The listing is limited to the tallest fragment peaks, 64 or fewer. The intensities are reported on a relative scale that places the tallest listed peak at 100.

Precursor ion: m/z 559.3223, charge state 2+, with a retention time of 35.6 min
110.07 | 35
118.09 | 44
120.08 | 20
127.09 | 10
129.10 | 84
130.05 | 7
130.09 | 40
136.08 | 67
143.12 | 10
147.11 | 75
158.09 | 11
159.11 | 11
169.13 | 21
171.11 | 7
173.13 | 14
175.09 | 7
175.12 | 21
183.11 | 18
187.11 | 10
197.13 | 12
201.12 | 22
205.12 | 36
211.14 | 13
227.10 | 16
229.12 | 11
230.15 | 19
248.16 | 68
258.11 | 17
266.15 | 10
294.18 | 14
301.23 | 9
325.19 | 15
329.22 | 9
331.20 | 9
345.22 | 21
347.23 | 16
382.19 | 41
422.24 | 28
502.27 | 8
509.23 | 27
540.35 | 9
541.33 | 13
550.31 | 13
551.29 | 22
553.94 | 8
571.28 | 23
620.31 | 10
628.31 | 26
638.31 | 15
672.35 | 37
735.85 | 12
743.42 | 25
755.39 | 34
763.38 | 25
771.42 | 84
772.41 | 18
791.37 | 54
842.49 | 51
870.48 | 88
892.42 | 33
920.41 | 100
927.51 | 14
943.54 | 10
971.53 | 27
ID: [Gln->pyro-Glu]-QRVFTGVVTK
Posterior probability: 90%
Runners-up: none close
Modifications: cyclisation to pyroglutamate on the N-terminus | Formula: C51H84N14O14 | Calculated mass: 1116.6291 Da | Error: +0.8 ppm | Backbone bonds with an ion: 4 of 9 | Measured neutral mass: 1116.630 Da | Order not fixed by the main ion series: Q1-G6
Explained peaks:
- y1+, 147.11
- y2+, 248.16
- y3+, 347.23
- b6+, 672.35
- b7+, 771.42
- b8+, 870.48
- b9+, 971.53
- y1-H2O+, 129.10
- y1-NH3+, 130.09
- y2-H2O+, 230.15
- y3-H2O+, 329.22
- a7+, 743.42
- a8+, 842.49
- a9+, 943.54
- precursor-H2O++, 550.31
- F immonium, 120.08

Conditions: Organisms in this study: Homo sapiens and Mus musculus. Conditions of this sample: strain: C57BL/6; material: cerebellum; genotype: wild type; extract: whole tissue lysate (8 M urea); method: Orbitrap Exploris 480. The protease here was trypsin. Peptides were fragmented with HCD.